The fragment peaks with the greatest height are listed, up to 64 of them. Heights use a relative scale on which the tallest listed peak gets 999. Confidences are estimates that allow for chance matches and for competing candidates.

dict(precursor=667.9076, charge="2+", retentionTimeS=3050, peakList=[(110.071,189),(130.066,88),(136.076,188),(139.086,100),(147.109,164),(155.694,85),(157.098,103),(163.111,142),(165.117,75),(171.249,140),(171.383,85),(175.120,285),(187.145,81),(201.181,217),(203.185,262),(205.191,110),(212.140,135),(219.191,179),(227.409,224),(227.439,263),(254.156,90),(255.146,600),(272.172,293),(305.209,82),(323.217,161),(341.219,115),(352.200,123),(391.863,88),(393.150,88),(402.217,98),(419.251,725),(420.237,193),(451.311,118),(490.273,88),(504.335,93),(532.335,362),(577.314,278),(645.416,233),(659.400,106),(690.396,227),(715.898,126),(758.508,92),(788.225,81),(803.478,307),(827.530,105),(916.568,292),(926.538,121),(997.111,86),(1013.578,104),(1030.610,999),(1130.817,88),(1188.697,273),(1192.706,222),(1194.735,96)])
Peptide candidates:
  (+304.21)-NLILSAFPR (very high, 99%)
Calculated mass: 1333.8025 Da | Mass error: -1.4 ppm | Matched intensity: 41% | Taxon: Capra hircus
Ion assignments:
| m/z | ion |
|---|---|
| 419.251 | b1 |
| 255.146 | y2-NH3 |
| 532.335 | b2 |
| 803.478 | y7 |
| 272.172 | y2 |
| 916.568 | b6 |
| 175.120 | y1 |
| 577.314 | y5 |
| 645.416 | b3 |
| 690.396 | y6 |
| 659.400 | precursor-NH3^2+ |
| 827.530 | b5-H2O |
| 402.217 | y3-NH3 |
| 504.335 | a2 |
| 758.508 | b4 |
| 490.273 | y4 |

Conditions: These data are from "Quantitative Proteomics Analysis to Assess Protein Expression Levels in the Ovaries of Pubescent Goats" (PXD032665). Taxon: Capra hircus. Sample conditions: strain: Anhui white goat; material: ovary; itraq mix: prepubertal and pubertal ovaries. Protease used: trypsin. The mass spectrometer was Q Exactive HF.